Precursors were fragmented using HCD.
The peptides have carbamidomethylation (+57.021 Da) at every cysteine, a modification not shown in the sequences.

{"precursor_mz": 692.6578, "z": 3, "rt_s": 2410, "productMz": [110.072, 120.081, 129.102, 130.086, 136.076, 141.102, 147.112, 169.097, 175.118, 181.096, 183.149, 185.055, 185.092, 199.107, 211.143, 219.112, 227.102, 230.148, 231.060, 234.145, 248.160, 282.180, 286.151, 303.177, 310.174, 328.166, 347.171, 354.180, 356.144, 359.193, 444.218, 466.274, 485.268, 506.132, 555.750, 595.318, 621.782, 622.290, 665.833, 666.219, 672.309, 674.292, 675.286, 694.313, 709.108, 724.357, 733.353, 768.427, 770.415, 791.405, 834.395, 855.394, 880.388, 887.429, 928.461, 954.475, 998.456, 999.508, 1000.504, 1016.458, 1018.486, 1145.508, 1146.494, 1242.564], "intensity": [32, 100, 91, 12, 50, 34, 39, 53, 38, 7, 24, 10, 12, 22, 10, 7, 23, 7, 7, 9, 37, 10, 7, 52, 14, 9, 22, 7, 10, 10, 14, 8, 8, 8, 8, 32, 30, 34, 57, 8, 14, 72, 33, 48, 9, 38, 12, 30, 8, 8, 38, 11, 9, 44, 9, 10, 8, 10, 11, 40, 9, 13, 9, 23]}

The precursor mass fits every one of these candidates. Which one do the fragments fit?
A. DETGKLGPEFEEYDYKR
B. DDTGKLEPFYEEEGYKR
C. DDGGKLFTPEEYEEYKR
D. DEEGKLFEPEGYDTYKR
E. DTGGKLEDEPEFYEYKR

C - DDGGKLFTPEEYEEYKR. Ion matches (b and y): 2 for A, 3 for B, 14 for C, 3 for D and 3 for E.

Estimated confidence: confident
Peak annotations:
mz,ion
175.118,y1
466.274,y3
595.318,y4
724.357,y5
887.429,y6
444.218,y6++
1016.458,y7
1145.508,y8
1242.564,y9
621.782,y9++
672.309,y10++
231.060,b2
733.353,b7
834.395,b8
998.456,y7-H2O
356.144,int(PEE)
120.081,immonium F
136.076,immonium Y